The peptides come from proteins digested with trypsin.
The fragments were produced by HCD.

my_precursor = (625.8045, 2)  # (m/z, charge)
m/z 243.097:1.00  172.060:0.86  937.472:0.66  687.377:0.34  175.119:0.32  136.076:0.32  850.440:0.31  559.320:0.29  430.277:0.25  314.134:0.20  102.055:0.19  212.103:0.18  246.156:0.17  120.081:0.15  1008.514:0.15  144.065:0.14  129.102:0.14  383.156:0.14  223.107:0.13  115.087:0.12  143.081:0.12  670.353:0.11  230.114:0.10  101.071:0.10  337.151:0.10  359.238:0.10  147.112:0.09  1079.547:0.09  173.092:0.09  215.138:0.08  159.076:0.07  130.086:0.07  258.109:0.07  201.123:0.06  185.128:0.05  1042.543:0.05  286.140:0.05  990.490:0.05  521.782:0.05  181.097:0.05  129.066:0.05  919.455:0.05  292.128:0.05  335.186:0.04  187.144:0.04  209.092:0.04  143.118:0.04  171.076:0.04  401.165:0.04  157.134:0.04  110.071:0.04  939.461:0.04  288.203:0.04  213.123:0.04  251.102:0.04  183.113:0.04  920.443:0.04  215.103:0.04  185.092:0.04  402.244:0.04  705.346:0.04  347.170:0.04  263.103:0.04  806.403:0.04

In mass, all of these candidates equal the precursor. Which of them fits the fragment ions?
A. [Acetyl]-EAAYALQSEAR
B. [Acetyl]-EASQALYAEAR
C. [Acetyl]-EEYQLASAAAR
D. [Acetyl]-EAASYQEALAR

D ([Acetyl]-EAASYQEALAR).

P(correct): 0.99
Interpreted peaks:
- b2, 243.097
- b1, 172.060
- y8, 937.472
- y6, 687.377
- y1, 175.119
- Imm-Y, 136.076
- y7, 850.440
- y5, 559.320
- y4, 430.277
- b3, 314.134
- Imm-E, 102.055
- int AAS-H2O, 212.103
- y2, 246.156
- y9, 1008.514
- a1, 144.065
- b4-H2O, 383.156
- int SY-CO, 223.107
- int AA-CO, 115.087
- int AA, 143.081
- y6-NH3, 670.353
- int AAS, 230.114
- Imm-Q, 101.071
- y3, 359.238
- y10, 1079.547
- int AS, 159.076
- int QE, 258.109
- int AL, 185.128
- a3, 286.140
- y9-H2O, 990.490
- y8-H2O, 919.455
- int YQ, 292.128
- y6-H2O++, 335.186
- b4, 401.165
- int AL-CO, 157.134
- int SY, 251.102
- y8-NH3, 920.443
- a2, 215.103